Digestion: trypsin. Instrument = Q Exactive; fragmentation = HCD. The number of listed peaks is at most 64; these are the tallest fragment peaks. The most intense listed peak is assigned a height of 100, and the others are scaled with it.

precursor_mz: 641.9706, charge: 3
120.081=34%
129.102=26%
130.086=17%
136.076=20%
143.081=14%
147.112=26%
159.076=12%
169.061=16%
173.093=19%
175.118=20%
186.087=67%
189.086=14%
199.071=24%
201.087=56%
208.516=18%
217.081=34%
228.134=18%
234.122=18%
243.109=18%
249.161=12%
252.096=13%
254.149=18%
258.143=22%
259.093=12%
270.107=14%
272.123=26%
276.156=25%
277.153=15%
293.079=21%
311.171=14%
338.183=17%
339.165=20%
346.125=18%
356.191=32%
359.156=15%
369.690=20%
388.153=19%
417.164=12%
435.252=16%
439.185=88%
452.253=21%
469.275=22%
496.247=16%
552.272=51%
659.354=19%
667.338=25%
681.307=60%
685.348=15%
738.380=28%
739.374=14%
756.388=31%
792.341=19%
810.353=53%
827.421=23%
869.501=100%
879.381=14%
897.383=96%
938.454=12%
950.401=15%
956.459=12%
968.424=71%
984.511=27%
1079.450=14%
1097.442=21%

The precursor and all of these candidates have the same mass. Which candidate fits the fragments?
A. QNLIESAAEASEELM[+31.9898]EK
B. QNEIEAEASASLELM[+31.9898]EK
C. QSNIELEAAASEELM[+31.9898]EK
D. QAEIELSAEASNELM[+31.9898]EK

The answer is A, QNLIESAAEASEELM[+31.9898]EK. b and y ions matched to peaks: 15 for A, 6 for B, 10 for C and 5 for D.

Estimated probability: 0.90
Peak identities: 129.10: y1-18; 130.09: y1-17; 143.08: int. AA; 147.11: y1; 159.08: int. SA; 173.09: int. AE-28; 189.09: int. ES-28; 199.07: int. ES-18; 201.09: int. AE; 217.08: int. ES; 228.13: int. NL; 243.11: b2; 258.14: y2-18; 259.09: int. EE; 272.12: int. AAE; 276.16: y2; 293.08: int. M[+31.9898]E; 338.18: b3-18; 339.17: b3-17; 346.13: int. SEE; 356.19: b3; 359.16: int. ESAA; 439.19: y3; 452.25: b4-17; 469.28: b4; 552.27: y4; 667.34: b6-18; 681.31: y5; 685.35: b6; 738.38: b7-18; 756.39: b7; 792.34: y6-18; 810.35: y6; 827.42: b8; 879.38: y7-18; 897.38: y7; 938.45: b9-18; 950.40: y8-18; 956.46: b9; 968.42: y8; 1079.45: y9-18